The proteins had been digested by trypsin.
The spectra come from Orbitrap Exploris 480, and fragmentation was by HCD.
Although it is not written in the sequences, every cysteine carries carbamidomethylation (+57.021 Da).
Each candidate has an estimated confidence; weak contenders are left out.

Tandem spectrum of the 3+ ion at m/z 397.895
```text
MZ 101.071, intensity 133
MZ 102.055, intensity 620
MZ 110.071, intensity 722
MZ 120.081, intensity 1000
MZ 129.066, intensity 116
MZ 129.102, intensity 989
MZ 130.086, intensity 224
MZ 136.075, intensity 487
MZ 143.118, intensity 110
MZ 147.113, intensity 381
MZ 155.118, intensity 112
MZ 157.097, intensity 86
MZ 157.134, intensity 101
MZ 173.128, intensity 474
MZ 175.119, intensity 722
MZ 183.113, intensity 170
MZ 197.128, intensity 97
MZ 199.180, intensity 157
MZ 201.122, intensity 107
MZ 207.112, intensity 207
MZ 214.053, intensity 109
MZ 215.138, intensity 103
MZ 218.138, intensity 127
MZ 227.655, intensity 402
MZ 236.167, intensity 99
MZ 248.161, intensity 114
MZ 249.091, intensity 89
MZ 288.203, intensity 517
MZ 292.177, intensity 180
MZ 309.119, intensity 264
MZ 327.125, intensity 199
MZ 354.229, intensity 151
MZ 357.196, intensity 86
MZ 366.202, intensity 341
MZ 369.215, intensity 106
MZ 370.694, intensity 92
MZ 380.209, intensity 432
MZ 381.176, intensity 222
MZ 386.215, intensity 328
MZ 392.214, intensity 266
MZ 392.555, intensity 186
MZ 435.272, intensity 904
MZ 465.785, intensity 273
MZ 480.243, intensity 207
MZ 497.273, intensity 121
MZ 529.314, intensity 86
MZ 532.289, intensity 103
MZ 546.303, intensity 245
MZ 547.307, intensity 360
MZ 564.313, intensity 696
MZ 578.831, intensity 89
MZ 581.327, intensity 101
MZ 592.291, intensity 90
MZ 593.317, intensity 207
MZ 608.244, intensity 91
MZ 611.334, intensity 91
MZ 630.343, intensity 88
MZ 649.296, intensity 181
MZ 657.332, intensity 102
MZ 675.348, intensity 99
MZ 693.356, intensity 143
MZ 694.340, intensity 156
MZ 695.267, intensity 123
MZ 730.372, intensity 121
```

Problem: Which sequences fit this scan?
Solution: KKELEEFIR
Est. probability: 99%

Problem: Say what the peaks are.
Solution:
120.081 imm(F)
129.102 b2^2
435.272 y3
175.119 y1
564.313 y4
102.055 imm(E)
288.203 y2
546.303 y4-18
693.356 y5
218.138 y3^2
369.215 b3-17
532.289 y8^2
675.348 y5-18
370.694 b6-17^2
611.334 b5-17

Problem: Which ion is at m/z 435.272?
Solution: The peak at m/z 435.272 belongs to y3, i.e. the last 3 residues (FIR), charge 1+.